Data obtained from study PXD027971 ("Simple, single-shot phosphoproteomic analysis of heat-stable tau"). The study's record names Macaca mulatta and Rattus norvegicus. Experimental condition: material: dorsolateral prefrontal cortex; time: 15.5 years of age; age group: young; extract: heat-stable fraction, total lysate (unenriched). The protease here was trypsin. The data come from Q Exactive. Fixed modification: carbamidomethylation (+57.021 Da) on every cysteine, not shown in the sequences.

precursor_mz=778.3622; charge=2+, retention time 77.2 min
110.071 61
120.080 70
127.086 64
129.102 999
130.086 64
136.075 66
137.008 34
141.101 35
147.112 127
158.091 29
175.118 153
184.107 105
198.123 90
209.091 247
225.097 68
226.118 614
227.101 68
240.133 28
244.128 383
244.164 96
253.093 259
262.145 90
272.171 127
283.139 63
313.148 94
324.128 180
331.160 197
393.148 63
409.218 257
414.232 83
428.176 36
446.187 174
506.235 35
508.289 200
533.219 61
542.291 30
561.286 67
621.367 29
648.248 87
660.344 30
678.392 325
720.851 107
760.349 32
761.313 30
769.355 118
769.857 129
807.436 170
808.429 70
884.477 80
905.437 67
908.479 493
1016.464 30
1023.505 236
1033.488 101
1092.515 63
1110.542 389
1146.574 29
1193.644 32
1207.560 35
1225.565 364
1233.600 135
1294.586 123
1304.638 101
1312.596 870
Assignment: DKSDSDTEGLVFSR
Confidence in the match: 99%
Other candidates: none in contention
Matched intensity: 61%
Neutral mass: 1554.710 Da
Fragment matches:
120.08 → F immonium
158.09 → y1-NH3
175.12 → y1
226.12 → b2-H2O
227.10 → b2-NH3
244.13 → b2
313.15 → b3-H2O
331.16 → b3
409.22 → y3
428.18 → b4-H2O
446.19 → b4
508.29 → y4
533.22 → b5
621.37 → y5
648.25 → b6
678.39 → y6
720.85 → y13++
769.36 → p-H2O++
769.86 → p-NH3++
807.44 → y7
908.48 → y8
1023.51 → y9
1092.52 → y10-H2O
1110.54 → y10
1207.56 → y11-H2O
1225.57 → y11
1294.59 → b12
1312.60 → y12